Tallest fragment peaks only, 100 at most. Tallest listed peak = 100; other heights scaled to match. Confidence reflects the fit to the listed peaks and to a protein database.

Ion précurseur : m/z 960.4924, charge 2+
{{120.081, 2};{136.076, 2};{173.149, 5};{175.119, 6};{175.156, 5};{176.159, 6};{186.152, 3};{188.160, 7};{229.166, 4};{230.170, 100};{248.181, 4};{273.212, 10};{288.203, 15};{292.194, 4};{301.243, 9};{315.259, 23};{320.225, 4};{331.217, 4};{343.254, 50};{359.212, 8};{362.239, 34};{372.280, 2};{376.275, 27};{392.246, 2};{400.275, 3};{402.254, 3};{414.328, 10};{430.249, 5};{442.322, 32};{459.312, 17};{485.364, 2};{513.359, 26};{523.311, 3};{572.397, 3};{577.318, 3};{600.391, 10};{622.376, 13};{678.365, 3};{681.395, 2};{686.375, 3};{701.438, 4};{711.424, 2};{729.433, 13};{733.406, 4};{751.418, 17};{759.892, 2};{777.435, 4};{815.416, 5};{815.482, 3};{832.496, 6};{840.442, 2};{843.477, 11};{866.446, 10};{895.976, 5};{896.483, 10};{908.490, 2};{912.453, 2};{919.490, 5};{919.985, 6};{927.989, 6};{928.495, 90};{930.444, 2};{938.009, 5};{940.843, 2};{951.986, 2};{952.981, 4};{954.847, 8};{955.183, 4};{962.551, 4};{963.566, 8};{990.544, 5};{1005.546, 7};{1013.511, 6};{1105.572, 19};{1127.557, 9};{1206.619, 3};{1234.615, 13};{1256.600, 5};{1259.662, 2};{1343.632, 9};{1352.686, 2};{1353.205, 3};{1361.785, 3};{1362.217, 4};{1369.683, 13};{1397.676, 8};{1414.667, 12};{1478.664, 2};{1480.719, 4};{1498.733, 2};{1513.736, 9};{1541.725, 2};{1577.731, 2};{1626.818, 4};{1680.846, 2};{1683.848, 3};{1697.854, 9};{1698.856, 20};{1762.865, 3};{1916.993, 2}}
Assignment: [TMT6plex]-LVASENFDEYM[Oxidation]K[TMT6plex]
Probability correct: 99%
Calculated monoisotopic mass: 1918.9752 Da
Precursor mass error: -2.6 ppm
Intensity explained: 66%
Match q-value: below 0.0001
Annotation:
ion	m/z
immonium F	120.081
immonium Y	136.076
whole tag	230.170
a1+	315.259
b1+	343.254
y1+	376.275
a2+	414.328
b2+	442.322
y2-CH4SO+	459.312
a3+	485.364
b3+	513.359
y2+	523.311
a4+	572.397
b4+	600.391
y3-CH4SO+	622.376
y3+	686.375
a5+	701.438
b5-H2O+	711.424
b5+	729.433
y4-CH4SO+	751.418
y4+	815.416
a6+	815.482
b6+	843.477
y5-CH4SO+	866.446
p-CH4SO++	928.495
y5+	930.444
p-NH3++	951.986
a7+	962.551
b7+	990.544
y6-CH4SO+	1013.511
b8+	1105.572
y7-CH4SO+	1127.557
a9+	1206.619
b9+	1234.615
y8-CH4SO+	1256.600
y9-CH4SO+	1343.632
a10+	1369.683
b10+	1397.676
y10-CH4SO+	1414.667
y10+	1478.664
b11-CH4SO+	1480.719
y11-CH4SO+	1513.736
y11+	1577.731

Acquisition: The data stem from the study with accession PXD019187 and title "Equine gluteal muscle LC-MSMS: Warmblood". Organism: Equus caballus. The study asks which molecular changes drive myofibrillar myopathy (MFM) in Warmblood horses. Gluteus medius biopsies from 5 MFM and 4 control Warmblood horses were profiled by TMT10 quantitative proteomics alongside a separate mRNA-seq dataset. Snap-frozen gluteal muscle in RIPA buffer; FASP trypsin digest; C18 desalting; TMT10 labelling, pooled; OFFGEL fractionation into 12 fractions; EASY-nLC 1200 C18 nano-LC; Q Exactive HF-X, top 20 HCD. Sample details: strain: Warmblood; material: gluteus medius muscle; mixed groups: myofibrillar myopathy and control horses in one TMT10 set; extract: RIPA buffer protein extract, tryptic peptides. Digested with trypsin.